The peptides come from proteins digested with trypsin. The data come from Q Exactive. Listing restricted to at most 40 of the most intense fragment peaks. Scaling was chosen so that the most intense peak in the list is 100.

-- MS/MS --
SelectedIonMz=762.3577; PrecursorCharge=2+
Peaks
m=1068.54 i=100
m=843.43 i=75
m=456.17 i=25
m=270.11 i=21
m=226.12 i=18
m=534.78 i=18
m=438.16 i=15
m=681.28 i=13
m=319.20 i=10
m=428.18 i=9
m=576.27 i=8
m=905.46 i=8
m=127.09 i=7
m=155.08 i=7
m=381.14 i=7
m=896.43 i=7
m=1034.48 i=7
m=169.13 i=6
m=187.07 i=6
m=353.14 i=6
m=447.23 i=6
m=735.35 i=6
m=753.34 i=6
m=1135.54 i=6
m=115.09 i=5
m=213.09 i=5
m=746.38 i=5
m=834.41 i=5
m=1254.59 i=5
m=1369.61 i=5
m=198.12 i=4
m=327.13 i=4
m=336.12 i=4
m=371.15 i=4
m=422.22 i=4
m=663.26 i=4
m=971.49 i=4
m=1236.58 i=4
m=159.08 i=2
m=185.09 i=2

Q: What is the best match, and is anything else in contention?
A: GPDGEPQPGLESQGR (confidence 99%)

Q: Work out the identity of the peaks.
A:
| m/z | ion |
|---|---|
| 127.09 | a2 |
| 155.08 | b2 |
| 159.08 | internal GE-28 |
| 185.09 | internal PD-28 |
| 187.07 | internal GE |
| 198.12 | internal PQ-28 |
| 213.09 | internal PD |
| 226.12 | internal PQ |
| 270.11 | b3 |
| 327.13 | b4 |
| 422.22 | y8^2 |
| 428.18 | a5 |
| 438.16 | b5-18 |
| 447.23 | y4 |
| 456.17 | b5 |
| 534.78 | y10^2 |
| 576.27 | y5 |
| 681.28 | b7 |
| 746.38 | y7 |
| 843.43 | y8 |
| 971.49 | y9 |
| 1068.54 | y10 |

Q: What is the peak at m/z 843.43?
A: The annotation at m/z 843.43 is y8, which stands for the last 8 residues (PGLESQGR), charge 1+.

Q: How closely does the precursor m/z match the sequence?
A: From the calculated m/z, 762.3579, an error of -0.2 ppm follows.

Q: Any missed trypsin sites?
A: No missed sites.

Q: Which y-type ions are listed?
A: y4, y5, y7, y8, y9 and y10.